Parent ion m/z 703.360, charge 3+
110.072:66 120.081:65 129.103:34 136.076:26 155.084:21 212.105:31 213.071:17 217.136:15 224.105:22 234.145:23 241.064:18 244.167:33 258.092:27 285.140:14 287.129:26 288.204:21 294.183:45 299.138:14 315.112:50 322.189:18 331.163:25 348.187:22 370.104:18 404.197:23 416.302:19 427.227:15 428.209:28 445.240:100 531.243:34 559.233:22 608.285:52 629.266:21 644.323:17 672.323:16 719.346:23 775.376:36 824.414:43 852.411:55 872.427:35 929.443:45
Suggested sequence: ITPPVPC[Carbamidomethyl]GPFIGPGC[Carbamidomethyl]LPNSK (confidence 0.90)
Modifications: carbamidomethylation on C7 and carbamidomethylation on C15 | Molecular formula: C95H150N24O26S2 | Monoisotopic mass: 2107.0595 Da | Matched intensity: 51% | Backbone bonds with an ion: 6 of 19 | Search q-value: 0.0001 | Residues the ladder does not order: I1-I11, G14-L16, S19-K20
Ion assignments:
ion	m/z
immonium F	120.081
y1-H2O	129.103
int GPG	212.105
y2	234.145
b3-H2O	294.183
int PC[Carbamidomethyl]G	315.112
y3-NH3	331.163
y3	348.187
y4-H2O	427.227
y4-NH3	428.209
y4	445.240
int PC[Carbamidomethyl]GPF	559.233
int PPVPC[Carbamidomethyl]G	608.285
y7	775.376
y8	872.427
y9	929.443

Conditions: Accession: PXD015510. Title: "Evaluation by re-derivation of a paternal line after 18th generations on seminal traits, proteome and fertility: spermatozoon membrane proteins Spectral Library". Biological source: Oryctolagus cuniculus cuniculus. The study asks whether 18 generations of selection for daily growth in a paternal rabbit line changed seminal traits, seminal plasma and sperm proteome, and fertility, comparing two groups re-derived from vitrified embryos. This dataset is the spectral library for spermatozoon membrane proteins, built from a pool of all membrane samples. Recorded for this sample: strain: paternal line R; material: spermatozoa. The digesting enzyme was trypsin. Measurements were performed with TripleTOF 5600 as the instrument.